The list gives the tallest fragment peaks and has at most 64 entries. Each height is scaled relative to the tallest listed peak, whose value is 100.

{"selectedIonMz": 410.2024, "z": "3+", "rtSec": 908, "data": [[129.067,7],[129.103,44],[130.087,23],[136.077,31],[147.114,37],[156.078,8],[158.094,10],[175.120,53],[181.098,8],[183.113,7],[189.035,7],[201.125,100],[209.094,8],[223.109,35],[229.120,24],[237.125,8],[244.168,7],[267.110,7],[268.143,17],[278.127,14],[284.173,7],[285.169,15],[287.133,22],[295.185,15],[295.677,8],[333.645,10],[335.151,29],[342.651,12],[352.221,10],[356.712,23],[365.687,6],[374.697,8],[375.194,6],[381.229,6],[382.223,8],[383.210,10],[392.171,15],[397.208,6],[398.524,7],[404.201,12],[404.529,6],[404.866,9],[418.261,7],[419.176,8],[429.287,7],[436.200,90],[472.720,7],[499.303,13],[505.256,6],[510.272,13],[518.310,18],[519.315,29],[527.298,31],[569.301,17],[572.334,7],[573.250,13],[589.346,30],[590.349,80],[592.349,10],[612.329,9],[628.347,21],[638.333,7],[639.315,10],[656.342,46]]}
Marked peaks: y_1 +R = 175.120, y_2 +C[Carbamidomethyl] = 335.151, y_3 +T = 436.200, y_4^2 +H = 287.133, y_7^2 +IEE = 472.720, b_2 +QR = 285.169, b_4 +IE = 527.298, b_5 +E = 656.342, b_6^2 +H = 397.208, y_1-NH3 = 158.094, y_3-NH3 = 419.176, y_4-H2O^2 = 278.127, y_5-H2O^2 = 342.651, b_2-NH3 = 268.143, b_3-NH3 = 381.229, b_4-NH3 = 510.272, b_5-H2O = 638.333, b_5-NH3 = 639.315, a_4 = 499.303, a_5 = 628.347, parent-H2O^3 = 404.201, parent-NH3^3 = 404.529, parent-NH3^3 M+1 = 404.866
Top hit: QRIEEHTC[Carbamidomethyl]R
Certainty: 0.99
PTMs: carbamidomethylation on C8 | Calculated mass: 1227.5779 Da | Intensity explained: 39% | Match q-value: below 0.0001 | From protein: Beta-hexosaminidase (A0A8R2AJL6) | Species: Bombyx mori | Observed mass: 1227.585 Da

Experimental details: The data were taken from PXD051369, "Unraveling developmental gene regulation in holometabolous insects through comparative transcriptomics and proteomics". Taxon: Bombyx mori. Sample details: material: whole animal; time: egg, freshly laid (white); stage: egg. Cleaved with trypsin. Spectra were recorded on Orbitrap Exploris 480 using HCD fragmentation.